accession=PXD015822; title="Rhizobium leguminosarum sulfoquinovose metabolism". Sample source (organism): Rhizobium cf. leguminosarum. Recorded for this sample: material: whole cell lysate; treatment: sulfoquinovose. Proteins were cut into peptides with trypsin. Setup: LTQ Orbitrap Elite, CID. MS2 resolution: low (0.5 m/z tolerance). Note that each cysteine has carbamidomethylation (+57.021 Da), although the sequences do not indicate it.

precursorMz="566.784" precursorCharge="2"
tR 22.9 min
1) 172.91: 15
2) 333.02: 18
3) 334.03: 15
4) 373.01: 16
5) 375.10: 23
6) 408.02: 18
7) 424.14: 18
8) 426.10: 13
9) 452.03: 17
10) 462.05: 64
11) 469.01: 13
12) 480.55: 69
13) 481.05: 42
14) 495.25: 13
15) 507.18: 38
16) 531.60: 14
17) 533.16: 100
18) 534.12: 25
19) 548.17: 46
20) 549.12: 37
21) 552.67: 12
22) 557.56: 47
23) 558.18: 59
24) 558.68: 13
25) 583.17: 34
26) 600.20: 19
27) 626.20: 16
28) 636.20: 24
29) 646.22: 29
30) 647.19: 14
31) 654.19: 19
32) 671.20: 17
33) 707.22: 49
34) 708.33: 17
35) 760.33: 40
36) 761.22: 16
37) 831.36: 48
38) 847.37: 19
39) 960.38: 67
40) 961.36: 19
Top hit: TAEANLASAER
Estimated confidence: near certain
Monoisotopic mass: 1131.5520 Da
Share of listed intensity explained: 58%
Backbone bonds with an ion: 7 of 10
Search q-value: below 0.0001
Measured neutral mass: 1131.553 Da
Fragment assignments:
1) 172.91: 15 (b2)
2) 333.02: 18 (n/a)
3) 334.03: 15 (n/a)
4) 373.01: 16 (b4)
5) 375.10: 23 (y3)
6) 408.02: 18 (n/a)
7) 424.14: 18 (n/a)
8) 426.10: 13 (n/a)
9) 452.03: 17 (n/a)
10) 462.05: 64 (y4)
11) 469.01: 13 (n/a)
12) 480.55: 69 (y9 2+)
13) 481.05: 42 (n/a)
14) 495.25: 13 (n/a)
15) 507.18: 38 (n/a)
16) 531.60: 14 (n/a)
17) 533.16: 100 (y5)
18) 534.12: 25 (y5 13C)
19) 548.17: 46 (n/a)
20) 549.12: 37 (n/a)
21) 552.67: 12 (n/a)
22) 557.56: 47 (n/a)
23) 558.18: 59 (parent-H2O 2+)
24) 558.68: 13 (n/a)
25) 583.17: 34 (b6-NH3)
26) 600.20: 19 (b6)
27) 626.20: 16 (n/a)
28) 636.20: 24 (n/a)
29) 646.22: 29 (y6)
30) 647.19: 14 (y6 13C)
31) 654.19: 19 (b7-NH3)
32) 671.20: 17 (b7)
33) 707.22: 49 (n/a)
34) 708.33: 17 (n/a)
35) 760.33: 40 (y7)
36) 761.22: 16 (y7 13C)
37) 831.36: 48 (y8)
38) 847.37: 19 (n/a)
39) 960.38: 67 (y9)
40) 961.36: 19 (y9 13C)